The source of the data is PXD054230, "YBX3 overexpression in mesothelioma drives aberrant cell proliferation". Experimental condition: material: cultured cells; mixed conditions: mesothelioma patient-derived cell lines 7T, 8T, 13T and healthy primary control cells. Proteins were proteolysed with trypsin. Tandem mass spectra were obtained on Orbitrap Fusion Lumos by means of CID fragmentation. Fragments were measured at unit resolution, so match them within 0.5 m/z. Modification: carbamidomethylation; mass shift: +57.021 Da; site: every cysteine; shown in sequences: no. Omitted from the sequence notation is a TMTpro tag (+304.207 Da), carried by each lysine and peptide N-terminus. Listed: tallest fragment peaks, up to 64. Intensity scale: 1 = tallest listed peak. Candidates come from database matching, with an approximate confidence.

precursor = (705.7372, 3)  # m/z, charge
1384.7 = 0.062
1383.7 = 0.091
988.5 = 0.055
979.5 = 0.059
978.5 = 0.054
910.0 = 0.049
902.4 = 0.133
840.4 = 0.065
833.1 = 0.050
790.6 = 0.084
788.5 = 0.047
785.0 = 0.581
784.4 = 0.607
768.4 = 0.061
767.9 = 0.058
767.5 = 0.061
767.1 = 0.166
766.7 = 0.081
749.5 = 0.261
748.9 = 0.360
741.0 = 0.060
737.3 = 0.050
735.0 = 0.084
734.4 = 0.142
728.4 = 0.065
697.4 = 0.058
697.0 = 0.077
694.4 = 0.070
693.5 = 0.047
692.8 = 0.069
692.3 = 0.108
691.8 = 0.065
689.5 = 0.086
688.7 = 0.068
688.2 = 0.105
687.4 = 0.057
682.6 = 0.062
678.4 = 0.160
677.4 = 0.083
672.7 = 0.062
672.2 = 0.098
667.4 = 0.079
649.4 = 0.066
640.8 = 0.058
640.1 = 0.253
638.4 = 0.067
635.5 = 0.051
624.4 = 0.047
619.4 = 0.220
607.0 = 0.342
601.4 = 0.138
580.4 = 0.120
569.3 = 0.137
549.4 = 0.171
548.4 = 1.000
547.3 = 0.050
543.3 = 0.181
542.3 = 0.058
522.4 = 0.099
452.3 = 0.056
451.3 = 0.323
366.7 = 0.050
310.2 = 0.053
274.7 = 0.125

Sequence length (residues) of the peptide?
11 amino acid residues.

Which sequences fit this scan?
ENKVDGMNAPK (very likely, 95%)

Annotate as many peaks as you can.
m/z 451.3: y1
m/z 548.4: y2
m/z 619.4: y3
m/z 310.2: y3++
m/z 692.3: b7++
m/z 748.9: b8++
m/z 601.4: y3-H2O
m/z 274.7: y2++ or b2++
m/z 784.4: b9++ or y9++
m/z 452.3: y1 M+1
m/z 549.4: y2 M+1

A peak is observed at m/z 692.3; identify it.
What appears at m/z 692.3 is b7++, namely the first 7 residues (ENKVDGM), charge 2+.

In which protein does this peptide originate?
Eukaryotic translation initiation factor 4B (EIF4B, P23588), residues 527 to 537.

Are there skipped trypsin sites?
1; cleavage was missed after K3.

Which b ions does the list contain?
b7 and b8.